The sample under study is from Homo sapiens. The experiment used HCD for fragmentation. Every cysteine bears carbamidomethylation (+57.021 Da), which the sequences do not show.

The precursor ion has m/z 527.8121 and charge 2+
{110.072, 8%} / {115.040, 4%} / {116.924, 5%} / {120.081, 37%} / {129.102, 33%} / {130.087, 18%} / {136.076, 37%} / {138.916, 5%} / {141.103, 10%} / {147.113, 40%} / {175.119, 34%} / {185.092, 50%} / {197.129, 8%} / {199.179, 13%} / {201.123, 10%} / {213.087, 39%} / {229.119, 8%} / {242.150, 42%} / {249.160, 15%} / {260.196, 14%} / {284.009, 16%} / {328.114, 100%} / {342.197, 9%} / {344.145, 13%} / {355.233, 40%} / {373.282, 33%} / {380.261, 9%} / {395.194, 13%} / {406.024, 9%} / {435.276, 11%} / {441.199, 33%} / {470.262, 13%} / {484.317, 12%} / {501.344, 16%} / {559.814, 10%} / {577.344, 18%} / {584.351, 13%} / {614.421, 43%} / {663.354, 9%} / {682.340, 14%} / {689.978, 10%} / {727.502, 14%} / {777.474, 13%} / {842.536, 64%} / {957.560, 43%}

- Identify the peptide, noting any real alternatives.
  {"PDDILQLLK": "high"}

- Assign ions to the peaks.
  129.10 -> y1-H2O; 130.09 -> y1-NH3; 147.11 -> y1; 185.09 -> a2; 201.12 -> internal DI-CO; 213.09 -> b2; 229.12 -> internal DI; 242.15 -> internal LQ; 260.20 -> y2; 328.11 -> b3; 344.15 -> internal DDI; 355.23 -> internal ILQ; 373.28 -> y3; 441.20 -> b4; 470.26 -> internal DILQ; 484.32 -> y4-NH3; 501.34 -> y4; 614.42 -> y5; 682.34 -> b6; 727.50 -> y6; 842.54 -> y7; 957.56 -> y8

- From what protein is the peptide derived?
  Dipeptidase 2 (DPEP2, Q9H4A9), residues 296 to 304 (shared; other genes: 1).

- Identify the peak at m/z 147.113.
  m/z 147.113, ion y1, the last residue (K), charge 1+.

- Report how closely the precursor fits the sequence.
  Expected m/z 527.8108; deviation +2.5 ppm.

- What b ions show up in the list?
  b2, b3, b4 and b6.